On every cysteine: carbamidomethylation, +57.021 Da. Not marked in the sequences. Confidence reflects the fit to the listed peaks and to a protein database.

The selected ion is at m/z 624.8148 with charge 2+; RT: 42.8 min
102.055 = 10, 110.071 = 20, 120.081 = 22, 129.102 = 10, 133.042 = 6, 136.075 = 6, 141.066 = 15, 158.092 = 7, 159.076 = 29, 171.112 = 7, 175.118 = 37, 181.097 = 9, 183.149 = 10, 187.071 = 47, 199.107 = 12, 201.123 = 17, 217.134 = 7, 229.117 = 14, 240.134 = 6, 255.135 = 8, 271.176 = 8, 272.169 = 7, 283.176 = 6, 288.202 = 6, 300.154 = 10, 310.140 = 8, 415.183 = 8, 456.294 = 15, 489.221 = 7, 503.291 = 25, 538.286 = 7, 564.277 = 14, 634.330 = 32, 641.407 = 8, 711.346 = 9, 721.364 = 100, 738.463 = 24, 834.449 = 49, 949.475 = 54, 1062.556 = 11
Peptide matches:
* GELDLSMTNLR [99%]
Elemental formula: C51H89N15O19S; Calculated mass: 1247.6180 Da; Precursor mass error: -2.4 ppm; Order not shown by the fragments: G1-E2, T8-N9
Assignments:
- 102.055: imm. E
- 158.092: y1-NH3
- 159.076: a2
- 175.118: y1
- 187.071: b2
- 201.123: internal LS
- 229.117: internal LD
- 271.176: y2-NH3
- 288.202: y2
- 300.154: b3
- 415.183: b4
- 503.291: y4
- 634.330: y5
- 721.364: y6
- 834.449: y7
- 949.475: y8
- 1062.556: y9

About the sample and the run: The sample: run type: standard. The data were collected using HCD fragmentation. Origin: chemical peptide synthesis.